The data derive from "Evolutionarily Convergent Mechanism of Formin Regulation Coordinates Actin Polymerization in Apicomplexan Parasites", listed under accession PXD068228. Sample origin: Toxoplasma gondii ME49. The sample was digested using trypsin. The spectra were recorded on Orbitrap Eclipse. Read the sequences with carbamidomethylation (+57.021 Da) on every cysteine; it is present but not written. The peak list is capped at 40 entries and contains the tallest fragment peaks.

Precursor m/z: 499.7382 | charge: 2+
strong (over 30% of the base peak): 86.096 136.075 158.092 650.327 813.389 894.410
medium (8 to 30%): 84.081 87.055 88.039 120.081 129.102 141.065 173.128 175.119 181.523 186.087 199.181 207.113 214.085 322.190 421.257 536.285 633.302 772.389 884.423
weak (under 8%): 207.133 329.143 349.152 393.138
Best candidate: NAYNDVFR
Posterior probability: 0.99
Lower-ranked matches: none
Matched intensity: 69%
Cleavages seen: 7 of 7
Source protein: Uncharacterized protein (TGME49_283540, A0A125YJR9)
Position in protein: 86-93
Species: Toxoplasma gondii
Fragment assignments:
175.119 y1 +R
322.190 y2 +F
421.257 y3 +V
536.285 y4 +D
650.327 y5 +N
813.389 y6 +Y
884.423 y7 +A
186.087 b2 +NA
349.152 b3 +Y
633.302 y5-NH3
87.055 a1
158.092 a2
329.143 int(NDV)
393.138 int(YND)
88.039 immonium D
120.081 immonium F
136.075 immonium Y